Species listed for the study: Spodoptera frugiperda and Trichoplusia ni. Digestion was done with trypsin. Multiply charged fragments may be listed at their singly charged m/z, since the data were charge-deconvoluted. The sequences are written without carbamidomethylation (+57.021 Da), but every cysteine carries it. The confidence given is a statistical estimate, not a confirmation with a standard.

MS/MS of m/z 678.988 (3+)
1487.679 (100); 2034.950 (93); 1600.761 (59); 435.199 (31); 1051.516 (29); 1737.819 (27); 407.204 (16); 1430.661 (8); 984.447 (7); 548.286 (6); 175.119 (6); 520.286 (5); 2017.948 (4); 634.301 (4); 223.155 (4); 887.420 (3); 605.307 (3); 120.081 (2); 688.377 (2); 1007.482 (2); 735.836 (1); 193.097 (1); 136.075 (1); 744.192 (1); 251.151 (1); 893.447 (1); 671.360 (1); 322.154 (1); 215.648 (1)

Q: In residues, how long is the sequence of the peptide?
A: The peptide is 17 residues long.

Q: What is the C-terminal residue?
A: It is arginine (R).

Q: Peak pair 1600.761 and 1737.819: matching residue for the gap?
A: The gap comes to 137.058. The residue that fits is histidine (H), residue mass 137.059.

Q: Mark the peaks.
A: 175.119 (y1+), 215.648 (y3++), 688.377 (y5+), 1051.516 (y8+), 634.301 (y10++), 1430.661 (y11+), 1487.679 (y12+), 1600.761 (y13+), 1737.819 (y14+), 435.199 (b4+), 548.286 (b5+), 605.307 (b6+), 984.447 (b9+), 887.420 (y7-NH3+), 735.836 (y12-NH3++), 407.204 (a4+), 520.286 (a5+), 2034.950 (parent+), 223.155 (HI-CO internal), 251.151 (HI internal), 120.081 (imm F), 136.075 (imm Y)

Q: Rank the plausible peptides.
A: [Gln->pyro-Glu]-QSVHIGYTDFSEEEVRR
Chance of being right: 99%
Competing matches: n/a

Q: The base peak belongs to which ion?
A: m/z 1487.679 is due to y12+, that is, the last 12 residues (GYTDFSEEEVRR), charge 1+.